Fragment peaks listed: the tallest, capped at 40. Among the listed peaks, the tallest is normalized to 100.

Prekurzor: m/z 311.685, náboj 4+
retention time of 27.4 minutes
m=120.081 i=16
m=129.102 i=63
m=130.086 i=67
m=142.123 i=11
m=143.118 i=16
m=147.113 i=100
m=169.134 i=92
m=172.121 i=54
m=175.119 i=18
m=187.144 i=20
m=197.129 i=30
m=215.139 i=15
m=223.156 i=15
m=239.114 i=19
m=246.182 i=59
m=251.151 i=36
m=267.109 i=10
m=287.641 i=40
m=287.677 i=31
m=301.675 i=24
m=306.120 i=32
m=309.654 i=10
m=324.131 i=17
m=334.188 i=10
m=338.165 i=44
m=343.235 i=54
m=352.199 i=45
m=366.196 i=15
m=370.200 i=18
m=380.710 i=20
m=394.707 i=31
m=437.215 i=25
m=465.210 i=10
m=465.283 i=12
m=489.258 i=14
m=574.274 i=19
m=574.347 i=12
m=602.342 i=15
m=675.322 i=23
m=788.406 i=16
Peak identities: 147.113 y1, 246.182 y2, 343.235 y3, 172.121 y3²⁺, 215.139 b2, 352.199 b3, 465.283 b4, 602.342 b5, 301.675 b5²⁺, 366.196 b6²⁺, 788.406 b7, 394.707 b7²⁺, 129.102 y1-H2O, 130.086 y1-NH3, 197.129 b2-H2O, 334.188 b3-H2O, 187.144 a2, 574.347 a5, 223.156 internal-HL-CO, 239.114 internal-TH, 251.151 internal-HL, 267.109 internal-HE, 306.120 internal-HEG-H2O, 324.131 internal-HEG, 437.215 internal-LHEG, 489.258 internal-THLH
Interpretation: LTHLHEGLPVK 99%
Modified residues: none
Chemical formula: C57H94N16O15
Calculated mass: 1242.7085 Da
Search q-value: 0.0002
Precursor neutral mass: 1242.711 Da

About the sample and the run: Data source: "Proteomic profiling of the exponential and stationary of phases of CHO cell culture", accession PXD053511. organism=Cricetulus griseus. Proteins were subjected to digestion with trypsin. Tandem mass spectra were obtained on Orbitrap Eclipse by means of HCD fragmentation.